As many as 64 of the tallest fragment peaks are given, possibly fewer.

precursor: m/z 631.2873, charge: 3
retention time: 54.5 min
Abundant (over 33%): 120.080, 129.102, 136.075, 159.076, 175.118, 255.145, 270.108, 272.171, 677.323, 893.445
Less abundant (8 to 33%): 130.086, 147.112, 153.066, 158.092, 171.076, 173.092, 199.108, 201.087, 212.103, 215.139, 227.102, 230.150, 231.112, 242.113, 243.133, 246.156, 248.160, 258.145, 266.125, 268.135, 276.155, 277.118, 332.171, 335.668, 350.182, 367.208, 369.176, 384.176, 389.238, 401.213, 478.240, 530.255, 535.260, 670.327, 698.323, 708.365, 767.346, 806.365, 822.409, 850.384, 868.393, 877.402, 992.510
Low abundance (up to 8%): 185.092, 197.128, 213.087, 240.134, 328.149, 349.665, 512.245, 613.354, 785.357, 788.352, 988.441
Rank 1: (+26)-VSHQGYSTEAEFEEPR, 0.90
PTMs: an acetaldehyde adduct on the N-terminus
Mass error: +0.9 ppm
Backbone bonds with an ion: 12 of 15
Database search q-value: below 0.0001
Species: Homo sapiens
Order not shown by the fragments: V1-H3, T8-E9
What each peak is: y1 = 175.118; y2 = 272.171; y3 = 401.213; y4 = 530.255; y5 = 677.323; y6 = 806.365; y7 = 877.402; b3 = 350.182; b4 = 478.240; b5 = 535.260; b5^2 = 268.135; b6 = 698.323; b6^2 = 349.665; b7 = 785.357; y1-NH3 = 158.092; y2-NH3 = 255.145; y4-H2O = 512.245; y6-H2O = 788.352; y8-H2O = 988.441; b3-H2O = 332.171; b4-NH3^2 = 231.112; b7-H2O = 767.346; b7-H2O^2 = 384.176; b8-H2O = 868.393; a6 = 670.327; int. EA-CO = 173.092; int. EP-CO = 199.108; int. EA = 201.087; int. EP = 227.102; int. HQ = 266.125; int. EF = 277.118; immonium F = 120.080; immonium Y = 136.075

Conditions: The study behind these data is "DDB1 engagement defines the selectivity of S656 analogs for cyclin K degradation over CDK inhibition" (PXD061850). Species sampled: Homo sapiens. Protease used: trypsin. Mass spectrometer: Q Exactive HF. Fragmentation method: HCD.